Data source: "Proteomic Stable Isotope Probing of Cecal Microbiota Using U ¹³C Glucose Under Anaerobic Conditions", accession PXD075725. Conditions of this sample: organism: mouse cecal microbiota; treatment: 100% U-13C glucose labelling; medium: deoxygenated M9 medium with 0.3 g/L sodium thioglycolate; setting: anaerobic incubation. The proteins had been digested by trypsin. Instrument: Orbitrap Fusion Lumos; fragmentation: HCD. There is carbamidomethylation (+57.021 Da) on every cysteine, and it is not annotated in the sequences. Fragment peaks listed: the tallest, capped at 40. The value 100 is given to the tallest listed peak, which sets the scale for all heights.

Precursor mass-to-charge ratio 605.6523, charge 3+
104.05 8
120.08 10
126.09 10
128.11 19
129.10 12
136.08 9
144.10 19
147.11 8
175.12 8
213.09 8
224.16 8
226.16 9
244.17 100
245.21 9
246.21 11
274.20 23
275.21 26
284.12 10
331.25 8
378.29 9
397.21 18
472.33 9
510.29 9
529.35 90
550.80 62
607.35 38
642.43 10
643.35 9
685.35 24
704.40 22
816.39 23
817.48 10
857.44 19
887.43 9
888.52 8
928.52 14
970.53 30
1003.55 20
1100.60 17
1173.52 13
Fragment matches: {"y5": 529.35, "b6": 685.35, "b7": 816.39, "y9": 928.52, "b11": 1173.52, "b2-18(2+)": 120.08, "y6": 642.43, "y4": 472.33, "b8": 887.43, "imm(M)": 104.05, "y1": 175.12}
Putative peptide: KQLDEAMAGDNIGALLR (fairly confident)
Modified residues: none; Theoretical neutral mass: 1813.9356 Da; Error: -0.3 ppm; Intensity explained: 28%